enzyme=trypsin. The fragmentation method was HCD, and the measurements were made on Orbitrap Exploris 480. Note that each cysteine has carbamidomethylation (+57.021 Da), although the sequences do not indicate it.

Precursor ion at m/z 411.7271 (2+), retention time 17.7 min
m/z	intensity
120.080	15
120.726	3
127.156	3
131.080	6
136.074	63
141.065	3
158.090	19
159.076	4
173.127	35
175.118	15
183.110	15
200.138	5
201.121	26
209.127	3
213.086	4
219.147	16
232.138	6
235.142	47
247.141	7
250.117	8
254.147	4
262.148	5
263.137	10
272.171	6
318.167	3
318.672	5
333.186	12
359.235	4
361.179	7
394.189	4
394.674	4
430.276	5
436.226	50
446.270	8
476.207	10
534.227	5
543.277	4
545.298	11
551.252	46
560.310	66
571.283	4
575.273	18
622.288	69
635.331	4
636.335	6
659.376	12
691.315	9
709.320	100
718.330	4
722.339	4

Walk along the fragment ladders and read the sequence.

The 2+ precursor ion, m/z 411.7271, has neutral mass 821.440 Da.

y series, C-terminal end first, starting from the mass of water plus a proton (19.018):
y1 175.118: +156.100 = R
y2 262.148: +87.030 = S
y3 333.186: +71.038 = A
y4 446.270: +113.084 = L/I
y5 560.310: +114.040 = N
y6 659.376: +99.066 = V
Gap between the last y ion and the whole peptide (MH+): 163.07 = Y

Matched peptide: YVNIASR. Calculated mass: 821.440 Da. The ladders do not distinguish L from I.

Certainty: 99%
Assigned peaks: y5 (560.31), immonium Y (136.07), a2 (235.14), y1-NH3 (158.09), y1 (175.12), y6 (659.38), y3 (333.19), b2 (263.14), y4 (446.27), y2 (262.15), y5-NH3 (543.28)